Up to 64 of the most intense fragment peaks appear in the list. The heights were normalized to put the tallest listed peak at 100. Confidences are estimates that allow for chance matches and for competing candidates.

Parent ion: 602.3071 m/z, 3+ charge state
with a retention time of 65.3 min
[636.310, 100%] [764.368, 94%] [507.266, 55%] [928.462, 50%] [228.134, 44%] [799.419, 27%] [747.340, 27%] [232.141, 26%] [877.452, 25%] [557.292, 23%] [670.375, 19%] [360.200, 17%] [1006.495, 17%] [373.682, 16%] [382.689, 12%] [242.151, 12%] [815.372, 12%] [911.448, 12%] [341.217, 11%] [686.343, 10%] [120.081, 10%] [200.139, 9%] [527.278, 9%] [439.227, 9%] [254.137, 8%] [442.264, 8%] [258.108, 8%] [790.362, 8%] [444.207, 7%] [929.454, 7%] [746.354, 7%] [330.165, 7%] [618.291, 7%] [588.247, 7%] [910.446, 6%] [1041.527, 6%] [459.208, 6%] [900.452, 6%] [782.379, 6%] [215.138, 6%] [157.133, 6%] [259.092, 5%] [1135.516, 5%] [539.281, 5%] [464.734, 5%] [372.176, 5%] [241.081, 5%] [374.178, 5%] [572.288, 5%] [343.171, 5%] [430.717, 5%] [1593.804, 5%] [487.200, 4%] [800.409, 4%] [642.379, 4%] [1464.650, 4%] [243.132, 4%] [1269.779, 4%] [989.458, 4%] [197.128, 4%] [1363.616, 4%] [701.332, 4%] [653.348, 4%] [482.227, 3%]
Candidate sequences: {"INITDLEELQEFQGR": 0.99}
Mods: none; Chemical formula: C78H125N21O28; Monoisotopic mass: 1803.9003 Da; Intensity explained: 84%; Bonds covered: 12 of 14; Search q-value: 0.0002
Peak identities:
mz,ion
636.310,y(5)
764.368,y(6)
507.266,y(4)
928.462,b(8)
228.134,b(2)
799.419,b(7)
747.340,y(6)-NH3
232.141,y(2)
877.452,y(7)
557.292,b(5)
670.375,b(6)
360.200,y(3)
1006.495,y(8)
373.682,y(6)-H2O^2
382.689,y(6)^2
242.151,internal-LQ
341.217,b(3)
120.081,imm. F
200.139,a(2)
439.227,y(7)^2
254.137,y(4)^2
442.264,b(4)
258.108,internal-QE
444.207,internal-NITD
746.354,y(6)-H2O
330.165,internal-ITD
910.446,b(8)-H2O
459.208,internal-TDLE
215.138,internal-IT
259.092,internal-EE
539.281,b(5)-H2O
372.176,internal-LEE
241.081,internal-EE-H2O
374.178,y(6)-NH3^2
343.171,y(3)-NH3
430.717,y(7)-NH3^2
487.200,internal-DLEE
642.379,a(6)
243.132,internal-LE
989.458,y(8)-NH3
197.128,internal-IT-H2O
653.348,b(6)-NH3

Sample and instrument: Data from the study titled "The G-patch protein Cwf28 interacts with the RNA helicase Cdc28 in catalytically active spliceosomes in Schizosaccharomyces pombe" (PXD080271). The sample was prepared from Schizosaccharomyces pombe. Conditions of this sample: strain: h- cwf28-TAP::KanMX4; genotype: Cwf28 C-terminally TAP-tagged; material: tandem affinity purification eluate from cells; treatment: bait: Cwf28-TAP; medium: YE + 5S, 32 °C; extract: tandem affinity purification, tryptic digest. Proteins were cut into peptides with trypsin. Acquired on LTQ Orbitrap Elite with HCD.